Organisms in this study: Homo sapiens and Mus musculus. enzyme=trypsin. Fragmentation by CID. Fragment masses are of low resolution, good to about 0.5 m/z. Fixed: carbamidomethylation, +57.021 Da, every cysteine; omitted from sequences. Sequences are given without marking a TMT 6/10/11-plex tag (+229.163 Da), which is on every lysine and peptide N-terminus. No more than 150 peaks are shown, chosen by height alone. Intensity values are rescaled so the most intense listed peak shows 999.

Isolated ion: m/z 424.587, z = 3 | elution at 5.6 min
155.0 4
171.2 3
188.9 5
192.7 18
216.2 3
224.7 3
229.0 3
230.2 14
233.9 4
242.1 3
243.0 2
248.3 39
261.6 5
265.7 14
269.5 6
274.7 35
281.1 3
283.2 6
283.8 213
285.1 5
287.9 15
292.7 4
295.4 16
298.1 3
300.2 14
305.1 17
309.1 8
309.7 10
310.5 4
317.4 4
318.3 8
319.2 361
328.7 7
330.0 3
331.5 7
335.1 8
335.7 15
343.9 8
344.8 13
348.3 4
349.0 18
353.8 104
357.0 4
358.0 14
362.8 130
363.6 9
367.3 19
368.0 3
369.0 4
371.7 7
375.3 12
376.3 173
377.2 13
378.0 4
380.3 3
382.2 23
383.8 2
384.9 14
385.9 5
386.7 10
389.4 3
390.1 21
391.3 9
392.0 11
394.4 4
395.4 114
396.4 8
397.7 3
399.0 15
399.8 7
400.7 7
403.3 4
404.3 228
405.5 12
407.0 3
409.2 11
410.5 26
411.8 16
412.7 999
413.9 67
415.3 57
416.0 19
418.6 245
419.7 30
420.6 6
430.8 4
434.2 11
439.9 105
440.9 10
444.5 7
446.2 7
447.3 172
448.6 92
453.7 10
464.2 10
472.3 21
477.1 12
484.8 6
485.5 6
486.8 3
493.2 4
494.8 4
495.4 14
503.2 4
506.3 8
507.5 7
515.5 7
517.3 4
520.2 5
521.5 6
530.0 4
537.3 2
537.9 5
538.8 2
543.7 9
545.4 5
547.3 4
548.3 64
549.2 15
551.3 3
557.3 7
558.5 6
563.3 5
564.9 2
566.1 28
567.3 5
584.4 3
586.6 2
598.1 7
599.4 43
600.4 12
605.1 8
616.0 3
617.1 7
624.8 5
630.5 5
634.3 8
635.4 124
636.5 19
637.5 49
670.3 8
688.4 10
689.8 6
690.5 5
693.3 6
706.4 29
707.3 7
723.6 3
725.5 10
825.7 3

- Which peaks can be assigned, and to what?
  248.3 -> b2²⁺ | 283.8 -> b3²⁺ | 319.2 -> b4²⁺ | 353.8 -> y5²⁺ or b5-H2O²⁺ | 362.8 -> b5²⁺ | 376.3 -> y1 | 377.2 -> y1 isotope | 404.3 -> b6-H2O²⁺ | 412.7 -> b6²⁺ | 418.6 -> precursor-H2O³⁺ | 439.9 -> b7-H2O²⁺ | 447.3 -> y2 | 448.6 -> b7²⁺ | 635.4 -> y4 | 636.5 -> y4 isotope | 637.5 -> b4

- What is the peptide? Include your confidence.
  HQAASTAK 0.99

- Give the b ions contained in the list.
  b2, b3, b4, b5, b6 and b7.